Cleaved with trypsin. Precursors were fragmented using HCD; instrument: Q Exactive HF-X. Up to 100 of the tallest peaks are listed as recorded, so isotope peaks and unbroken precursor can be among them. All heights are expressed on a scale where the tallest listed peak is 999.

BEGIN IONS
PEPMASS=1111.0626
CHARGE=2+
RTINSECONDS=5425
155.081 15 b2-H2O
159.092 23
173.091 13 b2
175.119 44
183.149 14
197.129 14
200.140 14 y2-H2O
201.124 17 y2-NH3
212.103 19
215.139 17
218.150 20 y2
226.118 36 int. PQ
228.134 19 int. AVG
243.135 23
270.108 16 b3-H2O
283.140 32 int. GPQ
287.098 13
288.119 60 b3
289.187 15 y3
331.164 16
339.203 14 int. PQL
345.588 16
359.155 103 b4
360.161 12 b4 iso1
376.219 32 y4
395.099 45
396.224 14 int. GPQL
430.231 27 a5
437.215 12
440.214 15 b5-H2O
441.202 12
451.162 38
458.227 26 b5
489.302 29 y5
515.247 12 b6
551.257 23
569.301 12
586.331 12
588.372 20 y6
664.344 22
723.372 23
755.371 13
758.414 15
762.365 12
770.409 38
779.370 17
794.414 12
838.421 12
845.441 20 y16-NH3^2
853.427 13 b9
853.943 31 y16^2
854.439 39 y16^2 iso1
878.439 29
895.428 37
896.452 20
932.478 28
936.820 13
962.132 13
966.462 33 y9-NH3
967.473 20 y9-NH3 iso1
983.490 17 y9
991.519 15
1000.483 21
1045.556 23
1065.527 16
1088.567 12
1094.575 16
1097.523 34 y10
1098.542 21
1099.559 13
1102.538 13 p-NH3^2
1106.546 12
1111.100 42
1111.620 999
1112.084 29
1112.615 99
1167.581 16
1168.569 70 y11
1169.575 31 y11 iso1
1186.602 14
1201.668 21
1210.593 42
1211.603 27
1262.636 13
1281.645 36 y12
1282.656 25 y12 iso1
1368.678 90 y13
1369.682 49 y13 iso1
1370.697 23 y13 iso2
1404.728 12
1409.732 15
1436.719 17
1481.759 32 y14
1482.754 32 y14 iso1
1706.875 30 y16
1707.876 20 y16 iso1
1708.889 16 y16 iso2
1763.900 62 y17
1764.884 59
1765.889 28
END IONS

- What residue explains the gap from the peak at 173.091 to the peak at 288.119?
  Subtraction gives 115.028, which matches the residue mass of aspartate (D) (115.027).

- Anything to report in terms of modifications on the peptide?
  Modifications to report: none.

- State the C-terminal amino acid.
  Lysine, written K.

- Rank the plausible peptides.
  ATDAVGPQLSLANCYEVLSAAK (near certain)

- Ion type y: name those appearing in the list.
  y2, y3, y4, y5, y6, y9, y10, y11, y12, y13, y14, y16 and y17.

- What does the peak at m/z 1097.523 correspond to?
  The m/z 1097.523 peak is y10, meaning the last 10 residues (NCYEVLSAAK), charge 1+.

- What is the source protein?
  Kelch repeat and BTB domain-containing protein 11 (KBTBD11, O94819), residues 223 to 244.